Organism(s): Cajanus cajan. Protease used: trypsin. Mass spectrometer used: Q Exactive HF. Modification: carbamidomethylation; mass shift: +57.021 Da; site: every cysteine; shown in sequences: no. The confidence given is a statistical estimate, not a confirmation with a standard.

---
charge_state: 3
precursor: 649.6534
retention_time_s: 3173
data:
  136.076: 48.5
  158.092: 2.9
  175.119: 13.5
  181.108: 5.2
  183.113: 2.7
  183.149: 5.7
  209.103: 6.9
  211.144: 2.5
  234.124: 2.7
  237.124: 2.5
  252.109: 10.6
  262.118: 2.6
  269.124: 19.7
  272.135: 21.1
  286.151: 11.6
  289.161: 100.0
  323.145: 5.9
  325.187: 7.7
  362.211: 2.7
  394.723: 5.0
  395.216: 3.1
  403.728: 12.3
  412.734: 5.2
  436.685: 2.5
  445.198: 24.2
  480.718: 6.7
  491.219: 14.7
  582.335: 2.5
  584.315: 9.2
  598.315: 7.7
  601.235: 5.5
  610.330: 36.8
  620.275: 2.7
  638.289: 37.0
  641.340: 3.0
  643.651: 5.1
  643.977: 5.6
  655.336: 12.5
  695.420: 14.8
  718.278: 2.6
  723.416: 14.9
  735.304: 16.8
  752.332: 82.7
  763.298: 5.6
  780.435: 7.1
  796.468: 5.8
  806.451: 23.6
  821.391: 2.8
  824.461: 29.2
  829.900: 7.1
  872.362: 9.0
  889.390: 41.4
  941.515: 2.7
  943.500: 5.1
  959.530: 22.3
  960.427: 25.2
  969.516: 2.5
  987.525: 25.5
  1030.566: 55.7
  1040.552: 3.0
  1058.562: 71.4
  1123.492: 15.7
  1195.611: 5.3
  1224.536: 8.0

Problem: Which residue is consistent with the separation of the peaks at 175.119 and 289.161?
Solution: Measured gap 114.042 versus residue mass 114.043: a match to asparagine (N).

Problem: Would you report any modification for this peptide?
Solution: The answer is no.

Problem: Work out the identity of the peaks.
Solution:
ion	m/z
y2	289.16
y6	752.33
b9	1058.56
a9	1030.57
Y immonium	136.08
y7	889.39
y5	638.29
b5	610.33
b7	824.46
b8	987.53
y8	960.43
y7^2+	445.20
b7-H2O	806.45
a8	959.53
y2-NH3	272.14
b2-NH3	269.12
y6-NH3	735.30
y9	1123.49
b6	723.42
a6	695.42
y4	491.22
y1	175.12
b11^2+	655.34
b7-H2O^2+	403.73
b2	286.15
internal HN	252.11
y7-NH3	872.36
y10	1224.54
b10^2+	598.32
internal PLN	325.19
b14^2+	829.90
internal AH	209.10
y8^2+	480.72
internal AHN	323.15
a7	796.47
internal PL-CO	183.15
p-NH3^3+	643.98
b10	1195.61
internal AH-CO	181.11
b7^2+	412.73
p-H2O^3+	643.65
b9-H2O	1040.55
y1-NH3	158.09
b14-NH3^2+	821.39
internal NF-CO	234.12
b6^2+	362.21
y5-H2O	620.28
internal NF	262.12
y7-NH3^2+	436.69
b8-H2O	969.52
a5	582.34
internal PL	211.14

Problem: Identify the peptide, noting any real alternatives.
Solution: ERPLNLTYAHNFSDNR (99%)

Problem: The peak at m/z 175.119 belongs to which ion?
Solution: The signal at m/z 175.119 is annotated y1: the last residue (R), charge 1+.

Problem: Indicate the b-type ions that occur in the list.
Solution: b2, b5, b6, b7, b8, b9, b10, b11 and b14.

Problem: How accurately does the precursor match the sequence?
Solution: Calculated m/z 649.6538 implies an error of -0.6 ppm.